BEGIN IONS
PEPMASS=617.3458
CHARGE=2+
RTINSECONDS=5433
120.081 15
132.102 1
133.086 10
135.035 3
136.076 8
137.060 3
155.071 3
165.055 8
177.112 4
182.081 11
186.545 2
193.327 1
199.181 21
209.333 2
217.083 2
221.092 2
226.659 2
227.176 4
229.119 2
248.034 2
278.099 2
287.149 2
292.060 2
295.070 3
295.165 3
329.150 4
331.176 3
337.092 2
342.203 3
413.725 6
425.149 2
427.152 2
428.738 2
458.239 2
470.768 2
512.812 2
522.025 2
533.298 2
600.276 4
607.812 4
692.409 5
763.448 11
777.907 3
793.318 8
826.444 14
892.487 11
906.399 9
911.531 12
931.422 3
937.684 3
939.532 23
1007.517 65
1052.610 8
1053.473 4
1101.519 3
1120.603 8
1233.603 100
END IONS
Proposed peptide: LLDEAQRLLY
Confidence: very strong, 99%
Molecular formula: C56H92N14O17
Monoisotopic mass: 1232.6765 Da
Intensity explained: 48%
Cleavages seen: 8 of 9
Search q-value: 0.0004
Measured neutral mass: 1232.677 Da
Residues whose order the peaks leave open: Q6-R7
Peak annotations: 182.081 is y1, 295.165 is y2, 692.409 is y5, 763.448 is y6, 892.487 is y7, 1007.517 is y8, 1120.603 is y9, 227.176 is b2, 342.203 is b3, 826.444 is b7, 413.725 is b7++, 939.532 is b8, 1052.610 is b9, 199.181 is a2, 911.531 is a8, 229.119 is LD internal, 136.076 is Imm-Y

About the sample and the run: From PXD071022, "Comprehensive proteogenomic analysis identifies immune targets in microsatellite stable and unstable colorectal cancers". The sample comes from Homo sapiens. Recorded for this sample: material: primary tumor tissue (colon); clinical group: colorectal signet ring cell carcinoma; extract: HLA class I peptides (W6/32 immunoprecipitation). The spectra come from peptides that were not subjected to protease digestion. Tandem mass spectra were obtained on Orbitrap Ascend.